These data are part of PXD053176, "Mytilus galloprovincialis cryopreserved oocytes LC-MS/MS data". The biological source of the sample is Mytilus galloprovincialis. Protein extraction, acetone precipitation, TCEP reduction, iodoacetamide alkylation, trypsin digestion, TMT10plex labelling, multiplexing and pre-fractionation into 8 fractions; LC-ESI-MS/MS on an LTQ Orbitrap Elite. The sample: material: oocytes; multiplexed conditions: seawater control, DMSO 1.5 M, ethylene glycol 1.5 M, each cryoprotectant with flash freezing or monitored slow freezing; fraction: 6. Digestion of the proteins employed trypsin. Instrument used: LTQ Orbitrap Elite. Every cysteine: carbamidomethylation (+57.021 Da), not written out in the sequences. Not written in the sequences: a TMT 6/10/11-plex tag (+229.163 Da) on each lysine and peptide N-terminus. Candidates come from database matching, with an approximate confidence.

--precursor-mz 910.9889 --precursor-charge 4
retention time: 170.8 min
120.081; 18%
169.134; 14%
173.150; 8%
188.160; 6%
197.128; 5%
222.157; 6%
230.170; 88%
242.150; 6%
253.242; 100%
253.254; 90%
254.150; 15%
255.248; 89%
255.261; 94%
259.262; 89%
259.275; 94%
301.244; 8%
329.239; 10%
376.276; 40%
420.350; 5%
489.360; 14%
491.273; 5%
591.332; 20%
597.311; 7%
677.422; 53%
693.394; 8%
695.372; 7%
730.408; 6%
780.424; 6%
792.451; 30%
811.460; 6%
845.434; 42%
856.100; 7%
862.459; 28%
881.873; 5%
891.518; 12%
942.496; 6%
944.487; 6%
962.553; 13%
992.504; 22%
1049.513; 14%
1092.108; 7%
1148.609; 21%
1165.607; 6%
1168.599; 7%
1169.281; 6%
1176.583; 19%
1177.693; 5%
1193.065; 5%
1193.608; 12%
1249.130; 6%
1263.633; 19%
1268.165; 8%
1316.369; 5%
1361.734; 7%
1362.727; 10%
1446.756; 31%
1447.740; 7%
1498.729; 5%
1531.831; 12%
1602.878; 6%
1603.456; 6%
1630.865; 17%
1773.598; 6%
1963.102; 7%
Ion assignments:
y1 +K	376.276
y2 +L	489.360
y4 +GM	677.422
y5 +D	792.451
y6 +V	891.518
y7 +A	962.553
y9 +GE	1148.609
y10 +D	1263.633
y21(2+)	1268.165
y24(2+) +DFP	1447.740
b1 +V	329.239
b3 +FD	591.332
b5 +RD	862.459
b8 +FPS	1193.608
b8(2+)	597.311
b10(2+) +PV	695.372
b11 +G	1446.756
b12(2+) +L	780.424
b13 +A	1630.865
y11-H2O	1602.878
b4-NH3	730.408
b5-NH3	845.434
b6-NH3	992.504
b8-NH3	1176.583
a1	301.244
GLA internal	242.150
PVG internal	254.150
imm(F)	120.081
intact tag	230.170
Rank 1: VFDRDFPSPVGLAAGFDKDGEAVDGMLK - confident
Modified residues: only the fixed ones
Backbone bonds with an ion: 18 of 27
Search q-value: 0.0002
From protein: Dihydroorotate dehydrogenase (MGAL_10B048542, A0A8B6D674)
Taxon: Mytilus galloprovincialis
Order not shown by the fragments: F2-D3, F6-P7, P9-V10, A14-K18, G20-E21, G25-M26